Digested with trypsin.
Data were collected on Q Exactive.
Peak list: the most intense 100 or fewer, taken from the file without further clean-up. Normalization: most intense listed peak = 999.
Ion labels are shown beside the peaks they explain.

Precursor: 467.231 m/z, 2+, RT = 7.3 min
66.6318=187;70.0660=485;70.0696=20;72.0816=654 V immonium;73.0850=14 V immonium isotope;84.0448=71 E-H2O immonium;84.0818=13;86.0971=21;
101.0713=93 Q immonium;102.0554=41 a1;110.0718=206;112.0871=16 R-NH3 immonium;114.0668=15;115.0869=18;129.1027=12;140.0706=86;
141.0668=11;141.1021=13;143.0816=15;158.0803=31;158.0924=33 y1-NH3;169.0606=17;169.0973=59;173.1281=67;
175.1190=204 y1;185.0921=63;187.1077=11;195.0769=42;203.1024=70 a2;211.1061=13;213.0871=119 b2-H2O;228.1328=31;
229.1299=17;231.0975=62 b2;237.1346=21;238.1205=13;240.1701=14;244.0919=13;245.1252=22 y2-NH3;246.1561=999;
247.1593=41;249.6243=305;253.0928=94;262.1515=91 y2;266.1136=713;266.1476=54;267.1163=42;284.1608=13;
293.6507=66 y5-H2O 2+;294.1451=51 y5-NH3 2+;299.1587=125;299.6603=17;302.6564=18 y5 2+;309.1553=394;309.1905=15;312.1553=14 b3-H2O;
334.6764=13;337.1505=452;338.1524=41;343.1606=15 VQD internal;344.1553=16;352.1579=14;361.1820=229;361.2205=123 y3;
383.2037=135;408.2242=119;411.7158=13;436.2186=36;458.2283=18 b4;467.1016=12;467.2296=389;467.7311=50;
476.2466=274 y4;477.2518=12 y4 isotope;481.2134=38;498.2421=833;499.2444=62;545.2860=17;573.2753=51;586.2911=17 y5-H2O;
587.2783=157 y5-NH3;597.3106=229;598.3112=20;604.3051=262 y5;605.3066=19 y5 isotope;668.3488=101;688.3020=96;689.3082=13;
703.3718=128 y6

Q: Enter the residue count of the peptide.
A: 8 residues in total.

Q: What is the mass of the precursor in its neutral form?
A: 932.447 Da, from (m/z − 1.00728) × 2.

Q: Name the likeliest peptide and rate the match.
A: ETVQDVSR [0.90] or WTREDAR [0.10]
The fragments do not clearly separate these candidates.

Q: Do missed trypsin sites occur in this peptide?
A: No site was missed.

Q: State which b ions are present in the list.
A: b2 and b4.

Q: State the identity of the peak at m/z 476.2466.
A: Peak m/z 476.2466 -> y4: the last 4 residues (DVSR), charge 1+.

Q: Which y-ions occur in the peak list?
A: y1, y2, y3, y4, y5 and y6.